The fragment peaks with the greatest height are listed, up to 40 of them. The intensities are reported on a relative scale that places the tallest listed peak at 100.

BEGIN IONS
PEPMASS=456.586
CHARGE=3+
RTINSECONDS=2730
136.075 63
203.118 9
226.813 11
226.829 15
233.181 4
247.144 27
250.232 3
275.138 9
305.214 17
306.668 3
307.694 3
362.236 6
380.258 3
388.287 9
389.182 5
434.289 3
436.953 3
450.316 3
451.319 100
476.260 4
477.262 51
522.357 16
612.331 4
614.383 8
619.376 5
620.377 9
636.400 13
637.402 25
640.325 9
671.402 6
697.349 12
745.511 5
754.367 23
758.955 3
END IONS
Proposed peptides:
- (tmtpro)-GDYGGYK(tmtpro), probability 99%
Mods: a TMTpro tag on the N-terminus and a TMTpro tag on K7; Elemental formula: C50[13C]14H96N10[15N]4O18; Theoretical neutral mass: 1366.7378 Da; Bond coverage: 6 of 6; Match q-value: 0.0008; Precursor neutral mass: 1366.736 Da; Residues the ladder does not order: none
Identified fragments:
136.075 immonium Y
305.214 tag ion
307.694 y2++
362.236 b1
434.289 y1-NH3
451.319 y1
477.262 b2
612.331 a3
614.383 y2
640.325 b3
671.402 y3
697.349 b4
754.367 b5

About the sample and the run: Enzyme used for proteolysis: trypsin. Recorded on Orbitrap Fusion Lumos.